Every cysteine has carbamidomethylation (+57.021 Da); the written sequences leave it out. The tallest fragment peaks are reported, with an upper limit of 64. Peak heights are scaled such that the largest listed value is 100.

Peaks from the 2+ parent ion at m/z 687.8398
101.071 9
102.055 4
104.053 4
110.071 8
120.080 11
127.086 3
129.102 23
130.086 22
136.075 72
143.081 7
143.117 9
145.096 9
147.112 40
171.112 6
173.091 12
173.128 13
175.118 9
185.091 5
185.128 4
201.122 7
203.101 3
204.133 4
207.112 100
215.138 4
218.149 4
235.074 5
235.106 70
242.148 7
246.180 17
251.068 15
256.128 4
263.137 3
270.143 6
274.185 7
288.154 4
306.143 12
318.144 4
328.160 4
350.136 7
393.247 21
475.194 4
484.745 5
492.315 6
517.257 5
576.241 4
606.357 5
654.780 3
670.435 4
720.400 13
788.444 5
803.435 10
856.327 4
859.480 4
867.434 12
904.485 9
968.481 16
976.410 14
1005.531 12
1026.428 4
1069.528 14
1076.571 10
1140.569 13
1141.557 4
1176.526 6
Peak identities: 147.112 y(1), 246.180 y(2), 393.247 y(3), 492.315 y(4), 606.357 y(5), 720.400 y(6), 867.434 y(7), 968.481 y(8), 484.745 y(8)^2, 1069.528 y(9), 1140.569 y(10), 235.106 b(2), 306.143 b(3), 129.102 y(1)-H2O, 130.086 y(1)-NH3, 803.435 y(7)-CH4SO, 904.485 y(8)-CH4SO, 1005.531 y(9)-CH4SO, 1076.571 y(10)-CH4SO, 207.112 a(2), 145.096 int. AT-CO, 173.091 int. AT, 185.091 int. TT-H2O, 203.101 int. TT, 328.160 int. NNV, 350.136 int. TTM[Oxidation], 475.194 int. M[Oxidation]NNV, 104.053 imm(M), 120.080 imm(F), 136.075 imm(Y)
Leading candidate: AYATTM[Oxidation]NNVFVK
Conf.: firm
Modified residues: oxidation on M6; Monoisotopic mass: 1373.6649 Da; Precursor error: +0.1 ppm; Explained intensity: 73%; Protein: Lipoxygenase domain-containing protein (LOC115591220, A0A671X1L3); Organism: Sparus aurata

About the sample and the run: The biological material was derived from Sparus aurata. Experimental condition: material: skin mucus; treatment: hypoxia. Protein digestion was performed with trypsin. For these measurements the instrument was Q Exactive.